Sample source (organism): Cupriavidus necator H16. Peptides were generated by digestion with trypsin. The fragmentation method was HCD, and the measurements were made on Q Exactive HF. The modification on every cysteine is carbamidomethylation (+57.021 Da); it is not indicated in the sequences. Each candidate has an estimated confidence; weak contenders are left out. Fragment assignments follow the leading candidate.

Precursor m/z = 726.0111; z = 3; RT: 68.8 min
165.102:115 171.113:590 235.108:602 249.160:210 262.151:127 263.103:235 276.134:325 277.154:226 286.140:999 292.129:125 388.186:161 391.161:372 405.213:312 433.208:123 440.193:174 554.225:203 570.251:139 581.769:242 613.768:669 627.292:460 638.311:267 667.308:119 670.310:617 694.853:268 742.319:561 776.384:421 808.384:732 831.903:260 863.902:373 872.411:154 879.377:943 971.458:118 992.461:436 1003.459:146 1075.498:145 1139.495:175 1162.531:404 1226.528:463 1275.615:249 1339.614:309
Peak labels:
171.113,b2
235.108,int(SF)
249.160,int(YL-CO)
262.151,y2
263.103,int(DF)
276.134,int(FQ)
277.154,int(YL)
286.140,b3
292.129,int(QY)
391.161,int(DFQ)
405.213,a4
433.208,b4
440.193,y7++
554.225,int(DFQY)
570.251,y9++
581.769,y10-CH4SO++
613.768,y10++
627.292,y5
638.311,y11-CH4SO++
670.310,y11++
742.319,y6
776.384,y13-CH4SO++
808.384,y13++
863.902,y14-NH3++
872.411,y14++
879.377,y7
971.458,y16-CH4SO++
992.461,y8
1003.459,y16++
1075.498,y9-CH4SO
1139.495,y9
1162.531,y10-CH4SO
1226.528,y10
1275.615,y11-CH4SO
1339.614,y11
Match: GIDFQYLLSM[+15.9949]IHDSFMSR
Match confidence: confident
Modified residues: oxidation on M10 | Monoisotopic mass: 2175.0129 Da | Precursor mass error: -0.7 ppm | Bonds covered: 12 of 17 | Protein's organism: Cupriavidus necator | Neutral mass: 2175.011 Da | Order not shown by the fragments: G1-I2, Y6-L7, S14-M16, S17-R18